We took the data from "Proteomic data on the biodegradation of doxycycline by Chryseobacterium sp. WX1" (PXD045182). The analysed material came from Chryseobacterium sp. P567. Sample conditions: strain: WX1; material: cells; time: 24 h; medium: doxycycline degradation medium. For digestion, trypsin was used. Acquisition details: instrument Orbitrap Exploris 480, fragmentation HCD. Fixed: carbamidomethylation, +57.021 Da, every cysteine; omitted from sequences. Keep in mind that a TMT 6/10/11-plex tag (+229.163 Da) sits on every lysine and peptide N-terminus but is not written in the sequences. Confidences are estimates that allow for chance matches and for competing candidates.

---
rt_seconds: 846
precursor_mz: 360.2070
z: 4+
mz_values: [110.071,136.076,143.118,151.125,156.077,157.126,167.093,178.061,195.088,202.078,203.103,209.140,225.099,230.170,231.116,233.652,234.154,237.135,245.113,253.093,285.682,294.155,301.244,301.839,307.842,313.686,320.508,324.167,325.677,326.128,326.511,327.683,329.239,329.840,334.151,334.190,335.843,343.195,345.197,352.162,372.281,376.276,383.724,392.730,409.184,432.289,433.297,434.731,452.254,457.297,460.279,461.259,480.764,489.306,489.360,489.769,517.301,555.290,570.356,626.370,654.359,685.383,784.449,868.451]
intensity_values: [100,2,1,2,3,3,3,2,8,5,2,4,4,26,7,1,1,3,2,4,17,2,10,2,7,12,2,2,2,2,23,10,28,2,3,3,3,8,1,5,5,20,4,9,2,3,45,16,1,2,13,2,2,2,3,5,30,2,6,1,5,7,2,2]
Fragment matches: 376.276 (y1), 433.297 (y2), 570.356 (y3), 285.682 (y3++), 685.383 (y4), 343.195 (y4++), 784.449 (y5), 392.730 (y5++), 461.259 (y6++), 307.842 (y6+++), 489.769 (y7++), 555.290 (y8++), 329.239 (b1), 460.279 (b2), 517.301 (b3), 654.359 (b4), 327.683 (b4++), 868.451 (b6), 434.731 (b6++), 335.843 (b7+++), 334.190 (y4-H2O++), 383.724 (y5-H2O++), 452.254 (y6-H2O++), 480.764 (y7-H2O++), 301.244 (a1), 432.289 (a2), 489.306 (a3), 167.093 (GH-CO internal), 195.088 (GH internal), 209.140 (HV-CO internal), 225.099 (DH-CO internal), 237.135 (HV internal), 253.093 (DH internal), 294.155 (GHV internal), 326.128 (MGH internal), 352.162 (HVD internal), 409.184 (GHVD internal), 110.071 (immonium H), 230.170 (cleaved tag)
Candidate: VMGHVDHGK - 99%
Theoretical neutral mass: 1436.7964 Da; Precursor error: +1.7 ppm; Intensity explained: 82%; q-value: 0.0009; Neutral mass: 1436.799 Da; Peptide ends: one end was not made by the enzyme